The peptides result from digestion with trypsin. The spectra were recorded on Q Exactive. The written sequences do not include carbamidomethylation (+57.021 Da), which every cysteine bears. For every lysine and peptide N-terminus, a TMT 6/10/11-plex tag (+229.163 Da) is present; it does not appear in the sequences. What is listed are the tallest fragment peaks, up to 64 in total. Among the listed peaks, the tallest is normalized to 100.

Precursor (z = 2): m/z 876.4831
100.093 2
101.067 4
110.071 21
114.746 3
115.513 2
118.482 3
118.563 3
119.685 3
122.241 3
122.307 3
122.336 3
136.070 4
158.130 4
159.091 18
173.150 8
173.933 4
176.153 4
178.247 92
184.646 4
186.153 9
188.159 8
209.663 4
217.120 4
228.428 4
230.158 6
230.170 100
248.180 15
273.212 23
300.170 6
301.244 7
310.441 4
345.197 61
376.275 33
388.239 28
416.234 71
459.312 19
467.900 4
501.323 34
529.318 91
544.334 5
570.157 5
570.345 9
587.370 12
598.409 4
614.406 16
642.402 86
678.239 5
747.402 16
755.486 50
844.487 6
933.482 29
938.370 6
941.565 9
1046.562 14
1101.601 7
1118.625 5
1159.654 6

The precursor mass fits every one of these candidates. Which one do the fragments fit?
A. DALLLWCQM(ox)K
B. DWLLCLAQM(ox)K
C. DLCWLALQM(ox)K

A (DALLLWCQM(ox)K). b and y ions matched: 8 for A, 3 for B and 3 for C.

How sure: 0.99
Assignments: 376.275 -> y1 | 345.197 -> b1 | 416.234 -> b2 | 529.318 -> b3 | 642.402 -> b4 | 755.486 -> b5 | 941.565 -> b6 | 1101.601 -> b7 | 459.312 -> y2-CH4SO | 587.370 -> y3-CH4SO | 747.402 -> y4-CH4SO | 933.482 -> y5-CH4SO | 1046.562 -> y6-CH4SO | 1159.654 -> y7-CH4SO | 388.239 -> a2 | 501.323 -> a3 | 614.406 -> a4 | 844.487 -> p-CH4SO^2 | 300.170 -> int LW | 159.091 -> imm(W) | 230.170 -> intact tag